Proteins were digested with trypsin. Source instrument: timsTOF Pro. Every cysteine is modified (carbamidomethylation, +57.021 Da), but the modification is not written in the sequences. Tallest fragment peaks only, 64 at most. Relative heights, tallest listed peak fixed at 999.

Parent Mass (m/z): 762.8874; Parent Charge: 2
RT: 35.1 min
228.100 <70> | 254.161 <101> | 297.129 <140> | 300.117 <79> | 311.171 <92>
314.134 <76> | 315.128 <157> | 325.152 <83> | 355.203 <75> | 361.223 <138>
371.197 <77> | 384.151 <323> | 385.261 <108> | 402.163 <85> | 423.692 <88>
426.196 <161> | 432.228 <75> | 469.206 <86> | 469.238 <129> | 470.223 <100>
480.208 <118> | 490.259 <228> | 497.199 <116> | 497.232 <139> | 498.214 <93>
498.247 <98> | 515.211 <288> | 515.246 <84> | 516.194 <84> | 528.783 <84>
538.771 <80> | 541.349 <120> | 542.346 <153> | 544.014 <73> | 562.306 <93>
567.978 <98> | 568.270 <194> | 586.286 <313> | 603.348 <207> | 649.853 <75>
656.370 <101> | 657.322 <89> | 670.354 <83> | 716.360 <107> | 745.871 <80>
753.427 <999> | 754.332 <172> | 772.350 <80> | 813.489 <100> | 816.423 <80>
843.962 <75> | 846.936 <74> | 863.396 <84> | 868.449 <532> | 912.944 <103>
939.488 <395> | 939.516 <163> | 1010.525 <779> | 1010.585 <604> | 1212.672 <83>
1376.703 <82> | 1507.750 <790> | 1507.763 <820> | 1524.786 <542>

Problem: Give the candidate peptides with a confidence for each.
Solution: DAAGSIAADPDGVIPR
How sure: 0.99

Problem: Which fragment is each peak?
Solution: y7 (753.427); y10 (1010.525); y8 (868.449); y9 (939.488); b5-H2O (384.151); b7 (586.286); b7-H2O (568.270); b9-H2O (754.332); b4 (315.128); b6-H2O (497.232); y5 (541.349); y3 (385.261); y2-H2O (254.161); y6 (656.370); y11^2 (562.306); b8 (657.322); b5 (402.163); b6 (515.246); b9 (772.350)